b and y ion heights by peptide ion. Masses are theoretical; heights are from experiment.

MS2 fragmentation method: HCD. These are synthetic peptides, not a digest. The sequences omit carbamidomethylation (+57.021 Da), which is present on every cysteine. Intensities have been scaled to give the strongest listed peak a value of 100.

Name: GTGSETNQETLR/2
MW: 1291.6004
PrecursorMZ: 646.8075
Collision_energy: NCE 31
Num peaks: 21
159.076 19 b2
175.119 19 y1
216.098 3 b3
288.203 11 y2
303.130 6 b4
380.701 2 y6 2+
389.251 27 y3
431.225 3 y7 2+
432.173 3 b5
495.746 2 y8 2+
518.293 34 y4
533.220 2 b6
539.262 1 y9 2+
567.773 2 y10 2+
618.297 3 y11 2+
646.352 35 y5
760.395 58 y6
861.442 100 y7
990.485 43 y8
1077.517 16 y9
1134.539 44 y10

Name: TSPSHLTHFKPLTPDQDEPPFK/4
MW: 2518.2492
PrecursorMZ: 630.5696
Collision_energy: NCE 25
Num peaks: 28
147.113 17 y1
189.087 54 b2
294.181 6 y2
431.214 7 b8 2+
488.225 6 y8 2+
488.287 38 y4
510.231 4 b5
515.612 5 b14 3+
536.751 56 y9 2+
553.619 6 y14 3+
553.954 11 b15 3+
596.641 5 b16 3+
599.305 13 y15 3+
617.322 21 b11 2+
617.329 21 y5
634.983 8 b17 3+
677.997 6 b18 3+
716.369 9 y18 3+
724.388 32 b13 2+
732.356 27 y6
745.380 9 y19 3+
777.730 100 y20 3+
829.925 12 y14 2+
830.428 16 b15 2+
860.415 15 y7
861.421 32 b8
975.442 8 y8
1072.495 9 y9

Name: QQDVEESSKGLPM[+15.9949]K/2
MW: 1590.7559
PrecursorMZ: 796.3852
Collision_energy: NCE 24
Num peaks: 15
257.124 10 b2
391.201 100 y3
471.220 13 b4
561.307 9 y5
600.262 7 b5
610.813 12 y11 2+
668.327 8 y12 2+
723.332 20 b13 2+
732.356 11 y13 2+
863.466 12 y8
992.508 24 y9
1121.551 46 y10
1201.570 40 b11
1220.619 11 y11
1335.646 10 y12

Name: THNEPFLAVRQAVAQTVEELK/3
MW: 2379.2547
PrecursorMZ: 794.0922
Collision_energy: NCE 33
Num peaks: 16
147.113 36 y1
239.114 100 b2
260.197 27 y2
353.157 17 b3
389.239 9 y3
482.199 16 b4
518.282 13 y4
732.391 15 b13 2+
767.910 13 b14 2+
882.463 9 b16 2+
917.494 8 y8
950.039 39 y17 2+
1014.560 13 y18 2+
1016.562 12 y9
1061.040 14 b19 2+
1071.581 31 y19 2+

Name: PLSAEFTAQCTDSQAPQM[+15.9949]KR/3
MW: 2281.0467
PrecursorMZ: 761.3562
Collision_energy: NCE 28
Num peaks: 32
175.119 7 y1
211.144 46 b2
298.176 20 b3
303.214 2 y2
338.184 11 y5 2+
369.213 9 b4
373.703 5 y6 2+
450.249 2 y3
481.248 13 y8 2+
498.256 16 b5
538.761 1 y9 2+
645.324 12 b6
669.300 7 y11 2+
675.361 35 y5
733.330 9 y12 2+
746.398 22 y6
768.848 16 y13 2+
817.409 4 b8
819.372 28 y14 2+
874.456 5 y7
892.906 31 y15 2+
945.468 7 b9
957.428 22 y16 2+
961.488 14 y8
992.946 18 y17 2+
1036.462 100 y18 2+
1076.515 7 y9
1093.004 17 y19 2+
1177.563 6 y10
1321.573 3 b12
1337.594 6 y11
1536.689 2 y13

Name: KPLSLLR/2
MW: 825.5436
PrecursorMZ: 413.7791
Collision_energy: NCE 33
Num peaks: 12
175.119 11 y1
226.155 5 b2
288.203 2 y2
339.239 2 b3
349.732 32 y6 2+
401.287 3 y3
426.271 1 b4
488.319 29 y4
539.355 1 b5
601.403 30 y5
652.439 1 b6
698.456 100 y6